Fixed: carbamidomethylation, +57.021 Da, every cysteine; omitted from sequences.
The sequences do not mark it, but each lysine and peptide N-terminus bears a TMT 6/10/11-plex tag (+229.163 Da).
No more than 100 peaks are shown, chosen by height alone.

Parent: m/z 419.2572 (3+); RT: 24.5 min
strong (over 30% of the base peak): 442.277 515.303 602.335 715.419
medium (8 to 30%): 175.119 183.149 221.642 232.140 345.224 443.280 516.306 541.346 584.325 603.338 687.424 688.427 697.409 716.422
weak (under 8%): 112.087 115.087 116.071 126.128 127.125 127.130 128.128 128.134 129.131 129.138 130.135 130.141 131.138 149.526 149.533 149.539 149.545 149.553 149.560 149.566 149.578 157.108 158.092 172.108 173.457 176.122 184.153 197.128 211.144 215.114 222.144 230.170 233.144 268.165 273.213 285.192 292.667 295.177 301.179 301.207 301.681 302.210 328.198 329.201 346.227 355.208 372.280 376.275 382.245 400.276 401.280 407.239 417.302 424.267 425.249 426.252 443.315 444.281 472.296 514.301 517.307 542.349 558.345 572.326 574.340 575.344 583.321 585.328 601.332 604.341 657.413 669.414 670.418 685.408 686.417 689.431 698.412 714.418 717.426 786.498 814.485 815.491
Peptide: AVDSLVPIGR
Match probability: 99%
Other possibilities: -
PTMs: only the fixed ones
Calculated mass: 1254.7499 Da
Mass error: -0.1 ppm
Share of listed intensity explained: 92%
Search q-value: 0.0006
Taxon: Homo sapiens
Precursor neutral mass: 1254.750 Da
Fragment annotation: y1 at 175.119, y2 at 232.140, y3 at 345.224, y4 at 442.277, y4^2+ at 221.642, y5 at 541.346, b1 at 301.207, b2 at 400.276, b3 at 515.303, b4 at 602.335, b5 at 715.419, b6 at 814.485, y1-H2O at 157.108, y1-NH3 at 158.092, y2-NH3 at 215.114, y3-NH3 at 328.198, y4-H2O at 424.267, y4-NH3 at 425.249, b4-H2O at 584.325, b5-H2O at 697.409, a1 at 273.213, a2 at 372.280, a4 at 574.340, a5 at 687.424, a6 at 786.498, internal PI-CO at 183.149, internal VP at 197.128, internal PI at 211.144, internal PIG at 268.165, imm. R-NH3 at 112.087, whole tag at 230.170, reporter at 126.128, reporter at 127.125, reporter at 127.130, reporter at 128.128, reporter at 128.134, reporter at 129.131, reporter at 129.138, reporter at 130.135, reporter at 130.141, reporter at 131.138, y1 M+1 at 176.122, internal PI-CO M+1 at 184.153, y4^2+ M+1 at 222.144, y2 M+1 at 233.144, b1 M+1 at 302.210, y3-NH3 M+1 at 329.201, y3 M+1 at 346.227, b2 M+1 at 401.280, y4-NH3 M+1 at 426.252, y4 M+1 at 443.280, y4 M+2 at 444.281, b3 M+1 at 516.306, b3 M+2 at 517.307, y5 M+1 at 542.349, a4 M+1 at 575.344, b4-H2O M+1 at 585.328, b4 M+1 at 603.338, b4 M+2 at 604.341, a5 M+1 at 688.427, a5 M+2 at 689.431, b5-H2O M+1 at 698.412, b5 M+1 at 716.422, b5 M+2 at 717.426, b6 M+1 at 815.491

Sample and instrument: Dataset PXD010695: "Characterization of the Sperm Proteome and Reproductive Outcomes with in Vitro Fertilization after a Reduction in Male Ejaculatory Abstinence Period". Sample organism: Homo sapiens. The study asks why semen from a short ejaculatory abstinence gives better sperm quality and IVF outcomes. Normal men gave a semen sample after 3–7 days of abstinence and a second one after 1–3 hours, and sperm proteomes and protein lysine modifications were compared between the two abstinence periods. Recorded for this sample: material: sperm from semen; clinical group: normal. Proteins were subjected to digestion with trypsin. MS/MS on Orbitrap Fusion, fragmentation by HCD.